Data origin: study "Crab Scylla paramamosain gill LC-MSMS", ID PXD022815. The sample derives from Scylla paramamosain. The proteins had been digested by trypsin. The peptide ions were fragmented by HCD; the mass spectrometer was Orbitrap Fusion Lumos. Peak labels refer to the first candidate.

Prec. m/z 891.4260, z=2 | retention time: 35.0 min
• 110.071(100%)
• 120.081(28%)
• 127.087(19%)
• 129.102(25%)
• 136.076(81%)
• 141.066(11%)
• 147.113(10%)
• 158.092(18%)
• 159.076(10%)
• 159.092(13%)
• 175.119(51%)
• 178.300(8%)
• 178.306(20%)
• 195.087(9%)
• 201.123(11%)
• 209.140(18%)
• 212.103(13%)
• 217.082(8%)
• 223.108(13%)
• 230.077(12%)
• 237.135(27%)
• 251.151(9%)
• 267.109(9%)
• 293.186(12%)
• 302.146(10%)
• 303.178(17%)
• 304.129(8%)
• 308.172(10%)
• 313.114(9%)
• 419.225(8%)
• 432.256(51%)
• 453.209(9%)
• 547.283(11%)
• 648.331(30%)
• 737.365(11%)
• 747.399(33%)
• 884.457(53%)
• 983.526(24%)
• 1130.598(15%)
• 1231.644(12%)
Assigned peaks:
| m/z | ion |
|---|---|
| 175.119 | y1 +R |
| 432.256 | y4 +LSG |
| 547.283 | y5 +D |
| 648.331 | y6 +T |
| 747.399 | y7 +V |
| 884.457 | y8 +H |
| 983.526 | y9 +V |
| 1130.598 | y10 +F |
| 1231.644 | y11 +T |
| 159.076 | b2 +AS |
| 158.092 | y1-NH3 |
| 302.146 | y3-NH3 |
| 141.066 | b2-H2O |
| 304.129 | b3-H2O |
| 201.123 | VT internal |
| 209.140 | VH-CO internal |
| 217.082 | DT internal |
| 230.077 | ND internal |
| 237.135 | VH internal |
| 453.209 | HVTD internal |
| 110.071 | imm(H) |
| 120.081 | imm(F) |
| 136.076 | imm(Y) |
Candidates, best first: {"ASYNDTFVHVTDLSGR": "confident, 99%"}
Elemental formula: C77H116N22O27
Share of listed intensity explained: 74%
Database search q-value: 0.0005
Protein match: 40S ribosomal protein S14 (O3P69_011331, A0AAW0SJN3)
Position in protein: 35-50
Protein's organism: Scylla paramamosain
Precursor neutral mass: 1780.837 Da
Specificity: one end was not made by the enzyme
Residues whose order the peaks leave open: A1-S2, Y3-D5, L13-G15